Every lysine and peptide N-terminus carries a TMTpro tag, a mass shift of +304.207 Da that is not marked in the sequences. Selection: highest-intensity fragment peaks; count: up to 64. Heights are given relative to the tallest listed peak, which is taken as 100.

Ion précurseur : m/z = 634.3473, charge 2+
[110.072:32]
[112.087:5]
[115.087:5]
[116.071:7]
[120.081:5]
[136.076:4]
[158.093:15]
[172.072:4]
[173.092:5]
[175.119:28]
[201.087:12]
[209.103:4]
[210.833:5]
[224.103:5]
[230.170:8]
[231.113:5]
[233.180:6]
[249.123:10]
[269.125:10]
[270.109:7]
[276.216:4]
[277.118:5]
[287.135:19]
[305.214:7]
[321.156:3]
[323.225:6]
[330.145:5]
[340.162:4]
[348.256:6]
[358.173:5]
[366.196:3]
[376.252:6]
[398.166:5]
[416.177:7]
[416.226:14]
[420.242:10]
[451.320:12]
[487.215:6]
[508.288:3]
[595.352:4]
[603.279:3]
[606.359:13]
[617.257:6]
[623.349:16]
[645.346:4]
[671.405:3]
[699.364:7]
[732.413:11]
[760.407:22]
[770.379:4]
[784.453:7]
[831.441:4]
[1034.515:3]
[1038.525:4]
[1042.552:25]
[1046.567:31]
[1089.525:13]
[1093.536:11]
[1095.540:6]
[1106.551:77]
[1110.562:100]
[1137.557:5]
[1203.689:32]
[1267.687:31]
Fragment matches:
175.12,y1 +R
508.29,y4 +AVY
645.35,y5 +H
623.35,b3 +GNF
760.41,b4 +H
831.44,b5 +A
416.23,b5²⁺
158.09,y1-NH3
321.16,y2-NH3
595.35,a3
732.41,a4
1267.69,prec
110.07,imm(H)
112.09,imm(R-NH3)
120.08,imm(F)
136.08,imm(Y)
305.21,tag ion
Candidate sequences:
* GNFHAVYR | 90%
PTMs: only the fixed ones
Calculated mass: 1266.6794 Da
Matched intensity: 27%
Cleavages seen: 4 of 7
Precursor neutral mass: 1266.680 Da
Residues whose order the peaks leave open: G1-F3, V6-Y7

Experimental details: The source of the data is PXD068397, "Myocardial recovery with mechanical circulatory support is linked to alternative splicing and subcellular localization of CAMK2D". Source species: Homo sapiens. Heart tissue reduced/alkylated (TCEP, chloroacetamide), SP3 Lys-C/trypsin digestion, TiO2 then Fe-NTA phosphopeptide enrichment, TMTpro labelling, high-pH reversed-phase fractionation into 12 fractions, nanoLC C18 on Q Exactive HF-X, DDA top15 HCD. Proteolysis: trypsin. The instrument used was Q Exactive HF-X. Multiply charged fragments may be listed at their singly charged m/z, since the data were charge-deconvoluted.